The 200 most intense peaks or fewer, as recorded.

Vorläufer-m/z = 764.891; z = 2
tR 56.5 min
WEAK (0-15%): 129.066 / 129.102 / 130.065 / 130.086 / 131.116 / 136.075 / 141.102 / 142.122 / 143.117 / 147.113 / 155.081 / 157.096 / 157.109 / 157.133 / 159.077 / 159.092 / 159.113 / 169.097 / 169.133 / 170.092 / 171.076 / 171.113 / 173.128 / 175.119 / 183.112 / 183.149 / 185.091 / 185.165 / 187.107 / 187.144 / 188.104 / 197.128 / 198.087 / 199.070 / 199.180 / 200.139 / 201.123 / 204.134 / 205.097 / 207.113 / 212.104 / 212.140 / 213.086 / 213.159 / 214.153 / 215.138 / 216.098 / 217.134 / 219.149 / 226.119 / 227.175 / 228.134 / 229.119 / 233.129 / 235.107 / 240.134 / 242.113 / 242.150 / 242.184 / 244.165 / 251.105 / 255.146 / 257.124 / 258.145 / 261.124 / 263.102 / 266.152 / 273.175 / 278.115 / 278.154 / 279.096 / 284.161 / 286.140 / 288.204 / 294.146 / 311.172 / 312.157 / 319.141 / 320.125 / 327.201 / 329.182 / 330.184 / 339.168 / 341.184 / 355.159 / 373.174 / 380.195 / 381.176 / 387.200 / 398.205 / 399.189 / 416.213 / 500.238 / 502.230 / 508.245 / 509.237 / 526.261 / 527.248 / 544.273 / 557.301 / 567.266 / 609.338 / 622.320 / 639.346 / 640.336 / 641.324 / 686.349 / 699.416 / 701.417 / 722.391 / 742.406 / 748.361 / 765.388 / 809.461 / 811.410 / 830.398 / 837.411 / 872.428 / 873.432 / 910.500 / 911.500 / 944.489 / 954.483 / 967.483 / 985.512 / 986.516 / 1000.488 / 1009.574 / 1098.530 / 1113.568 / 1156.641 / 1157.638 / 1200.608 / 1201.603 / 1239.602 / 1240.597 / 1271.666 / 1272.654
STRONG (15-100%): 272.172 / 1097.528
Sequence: QSLSQIWEAVDPR, probability 99%
Modifications: none; Chemical formula: C67H105N19O22; Monoisotopic mass: 1527.7682 Da; Bond coverage: 10 of 12; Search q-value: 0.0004; Order not fixed by the main ion series: Q1-S2, A9-V10
Identified fragments: 175.119 (y1); 272.172 (y2); 387.200 (y3); 557.301 (y5); 686.349 (y6); 872.428 (y7); 985.512 (y8); 1113.568 (y9); 1200.608 (y10); 216.098 (b2); 329.182 (b3); 416.213 (b4); 544.273 (b5); 157.109 (y1-H2O); 255.146 (y2-NH3); 198.087 (b2-H2O); 199.070 (b2-NH3); 311.172 (b3-H2O); 312.157 (b3-NH3); 398.205 (b4-H2O); 399.189 (b4-NH3); 526.261 (b5-H2O); 527.248 (b5-NH3); 639.346 (b6-H2O); 640.336 (b6-NH3); 1239.602 (b11-H2O); 1240.597 (b11-NH3); 188.104 (a2); 143.117 (internal-AV-CO); 171.113 (internal-AV); 173.128 (internal-SL-CO); 183.112 (internal-SL-H2O); 185.091 (internal-DP-CO); 201.123 (internal-SL); 213.086 (internal-DP); 214.153 (internal-QI-CO); 242.150 (internal-QI); 286.140 (internal-AVD); 159.092 (immonium W); 273.175 (y2 isotope); 330.184 (b3 isotope); 873.432 (y7 isotope); 986.516 (y8 isotope); 1201.603 (y10 isotope)

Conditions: Proteins were cut into peptides with trypsin. The experiment used Orbitrap Fusion Lumos as its mass spectrometer.